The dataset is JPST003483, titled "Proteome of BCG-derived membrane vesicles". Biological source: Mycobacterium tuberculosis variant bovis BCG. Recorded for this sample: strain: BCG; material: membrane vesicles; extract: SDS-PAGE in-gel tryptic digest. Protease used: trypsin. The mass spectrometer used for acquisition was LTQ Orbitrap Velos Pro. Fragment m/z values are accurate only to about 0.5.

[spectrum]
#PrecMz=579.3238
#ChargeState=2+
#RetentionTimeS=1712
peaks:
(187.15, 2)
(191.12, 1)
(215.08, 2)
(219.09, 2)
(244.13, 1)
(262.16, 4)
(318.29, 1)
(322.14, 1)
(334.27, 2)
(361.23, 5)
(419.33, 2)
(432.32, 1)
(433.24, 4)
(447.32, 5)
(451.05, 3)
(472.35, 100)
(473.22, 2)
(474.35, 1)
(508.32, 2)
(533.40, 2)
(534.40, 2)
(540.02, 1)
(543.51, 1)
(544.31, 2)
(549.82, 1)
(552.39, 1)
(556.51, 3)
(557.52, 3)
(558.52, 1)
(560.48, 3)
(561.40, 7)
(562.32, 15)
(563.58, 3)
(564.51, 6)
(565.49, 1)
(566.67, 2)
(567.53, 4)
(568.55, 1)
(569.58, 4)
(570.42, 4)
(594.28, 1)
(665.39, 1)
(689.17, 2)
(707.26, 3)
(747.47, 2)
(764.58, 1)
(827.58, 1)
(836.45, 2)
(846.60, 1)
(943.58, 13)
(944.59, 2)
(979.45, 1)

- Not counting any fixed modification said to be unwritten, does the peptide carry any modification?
  No, none to report.

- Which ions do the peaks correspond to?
  747.47 [y7]; 943.58 [y9 +PV]; 472.35 [y9²⁺]; 215.08 [b2 +DV]; 508.32 [b5-H2O]; 944.59 [y9 13C]

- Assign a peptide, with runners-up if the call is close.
  DVPVDVTTIAK - 98%

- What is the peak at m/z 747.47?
  m/z 747.47 is identified as y7, representing the last 7 residues (DVTTIAK), charge 1+.

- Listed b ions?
  b2.

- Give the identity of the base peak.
  The ion y9²⁺ gives the peak at m/z 472.35; it corresponds to the last 9 residues (PVDVTTIAK), charge 2+.

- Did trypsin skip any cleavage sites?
  No site was missed.